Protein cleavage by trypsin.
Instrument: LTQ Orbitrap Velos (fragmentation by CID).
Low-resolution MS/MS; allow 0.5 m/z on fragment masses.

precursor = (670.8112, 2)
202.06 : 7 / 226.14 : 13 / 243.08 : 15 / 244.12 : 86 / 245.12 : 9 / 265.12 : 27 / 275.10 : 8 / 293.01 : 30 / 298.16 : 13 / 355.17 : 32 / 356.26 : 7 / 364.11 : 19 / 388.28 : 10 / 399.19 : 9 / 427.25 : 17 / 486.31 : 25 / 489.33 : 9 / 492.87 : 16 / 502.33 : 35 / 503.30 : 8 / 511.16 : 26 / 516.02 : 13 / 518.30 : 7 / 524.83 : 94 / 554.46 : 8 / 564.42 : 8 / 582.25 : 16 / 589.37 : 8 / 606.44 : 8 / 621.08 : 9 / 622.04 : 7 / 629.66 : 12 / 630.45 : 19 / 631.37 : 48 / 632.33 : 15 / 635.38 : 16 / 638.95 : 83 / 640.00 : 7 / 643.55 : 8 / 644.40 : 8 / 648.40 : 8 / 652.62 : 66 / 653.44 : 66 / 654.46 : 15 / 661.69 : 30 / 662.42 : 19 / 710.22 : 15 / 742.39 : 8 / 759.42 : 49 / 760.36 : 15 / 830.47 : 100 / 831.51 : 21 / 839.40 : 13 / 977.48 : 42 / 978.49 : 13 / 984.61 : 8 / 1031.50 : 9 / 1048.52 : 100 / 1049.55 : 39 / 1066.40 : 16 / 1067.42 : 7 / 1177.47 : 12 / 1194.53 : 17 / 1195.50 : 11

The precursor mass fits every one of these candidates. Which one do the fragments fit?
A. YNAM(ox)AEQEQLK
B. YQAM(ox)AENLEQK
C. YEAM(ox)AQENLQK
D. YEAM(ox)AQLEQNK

YEAM(ox)AQENLQK, option C. Totals of matched b and y ions: 4 for A, 13 for B, 20 for C and 16 for D.

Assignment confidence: 99%
Peak labels: 265.12 = a2, 275.10 = b2-H2O or y2, 293.01 = b2, 364.11 = b3, 388.28 = y3, 489.33 = y8 2+, 502.33 = y4, 503.30 = y4 isotope, 511.16 = b4, 524.83 = y9 2+, 582.25 = b5, 589.37 = y10 2+, 631.37 = y5, 632.33 = y5 isotope, 661.69 = parent-H2O 2+, 710.22 = b6, 742.39 = y6-NH3, 759.42 = y6, 760.36 = y6 isotope, 830.47 = y7, 831.51 = y7 isotope, 839.40 = b7, 977.48 = y8, 978.49 = y8 isotope, 1031.50 = y9-NH3, 1048.52 = y9, 1049.55 = y9 isotope, 1066.40 = b9, 1067.42 = b9 isotope, 1177.47 = y10 or b10-NH3, 1194.53 = b10, 1195.50 = b10 isotope